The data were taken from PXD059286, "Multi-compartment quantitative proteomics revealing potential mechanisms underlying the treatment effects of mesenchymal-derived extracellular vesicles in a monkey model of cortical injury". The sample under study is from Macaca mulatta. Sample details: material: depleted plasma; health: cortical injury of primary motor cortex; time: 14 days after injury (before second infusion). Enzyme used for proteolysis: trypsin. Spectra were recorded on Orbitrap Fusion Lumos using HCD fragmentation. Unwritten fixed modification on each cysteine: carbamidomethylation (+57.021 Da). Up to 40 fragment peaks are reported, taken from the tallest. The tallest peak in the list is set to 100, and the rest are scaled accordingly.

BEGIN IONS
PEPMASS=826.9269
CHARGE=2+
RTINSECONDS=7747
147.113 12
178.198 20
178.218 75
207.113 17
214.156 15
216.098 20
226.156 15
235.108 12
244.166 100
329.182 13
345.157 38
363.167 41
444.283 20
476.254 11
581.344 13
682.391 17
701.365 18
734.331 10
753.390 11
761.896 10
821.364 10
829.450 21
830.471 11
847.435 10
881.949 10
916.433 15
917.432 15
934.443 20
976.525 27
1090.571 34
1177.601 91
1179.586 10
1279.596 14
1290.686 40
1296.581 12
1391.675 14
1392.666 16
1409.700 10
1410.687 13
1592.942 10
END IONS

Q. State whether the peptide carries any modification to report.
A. No reportable modification.

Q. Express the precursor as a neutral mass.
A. 1651.839 Da, calculated as (m/z − 1.00728) × 2.

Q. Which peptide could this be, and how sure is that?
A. FSQLSNFFTHSLPK (99%)

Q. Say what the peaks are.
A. 147.11 (y1), 207.11 (a2), 216.10 (SQ internal), 226.16 (y2-H2O), 235.11 (b2), 244.17 (y2), 329.18 (SQL internal), 345.16 (b3-H2O), 363.17 (b3), 444.28 (y4), 476.25 (b4), 581.34 (y5), 682.39 (y6), 701.37 (y12-NH3^2+), 753.39 (y13^2+), 829.45 (y7), 976.53 (y8), 1090.57 (y9), 1177.60 (y10), 1290.69 (y11), 1391.68 (b12-H2O), 1392.67 (b12-NH3), 1409.70 (b12)

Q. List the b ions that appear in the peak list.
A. b2, b3, b4 and b12.

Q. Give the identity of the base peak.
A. The ion y2 gives the peak at m/z 244.166; it corresponds to the last 2 residues (PK), charge 1+.

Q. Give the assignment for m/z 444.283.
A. The peak at m/z 444.283 comes from y4, that is, the last 4 residues (SLPK), charge 1+.

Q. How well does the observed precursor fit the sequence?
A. Referenced to the computed m/z of 826.9252, the error is +2.1 ppm.